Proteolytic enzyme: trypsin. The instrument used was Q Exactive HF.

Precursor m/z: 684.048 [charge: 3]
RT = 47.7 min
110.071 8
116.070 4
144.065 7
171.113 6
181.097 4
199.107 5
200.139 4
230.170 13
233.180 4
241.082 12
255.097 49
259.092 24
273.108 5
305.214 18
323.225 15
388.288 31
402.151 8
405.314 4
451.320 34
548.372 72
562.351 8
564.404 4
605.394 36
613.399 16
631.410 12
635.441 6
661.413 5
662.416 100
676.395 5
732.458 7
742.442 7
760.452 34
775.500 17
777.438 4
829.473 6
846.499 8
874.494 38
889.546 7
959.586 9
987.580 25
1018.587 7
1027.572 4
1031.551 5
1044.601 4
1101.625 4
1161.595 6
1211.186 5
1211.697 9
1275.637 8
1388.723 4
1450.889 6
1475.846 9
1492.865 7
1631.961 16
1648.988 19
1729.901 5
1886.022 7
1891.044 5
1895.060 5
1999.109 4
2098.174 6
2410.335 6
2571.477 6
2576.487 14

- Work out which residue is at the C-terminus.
  Lysine (K)

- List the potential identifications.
  1. [+42.0106]-TEEPTK[+304.2071]ENLGGPK[+304.2071], 99%

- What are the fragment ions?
  116.070 a1, 144.065 b1, 171.113 internal LG, 181.097 internal PT-H2O, 199.107 internal PT, 241.082 internal EE-H2O, 255.097 b2-H2O, 259.092 internal EE, 273.108 b2, 305.214 intact tag, 402.151 b3, 451.320 y1, 548.372 y2, 562.351 internal K[+304.2071]E, 605.394 y3, 613.399 internal PTK[+304.2071]-H2O, 631.410 internal PTK[+304.2071], 662.416 y4, 676.395 internal K[+304.2071]EN, 760.452 internal EPTK[+304.2071], 775.500 y5, 777.438 internal TK[+304.2071]EN, 874.494 internal PTK[+304.2071]EN, 889.546 y6, 987.580 internal PTK[+304.2071]ENL, 1018.587 y7, 1161.595 b7, 1275.637 b8, 1388.723 b9, 1450.889 y8, 1631.961 y10-NH3, 1648.988 y10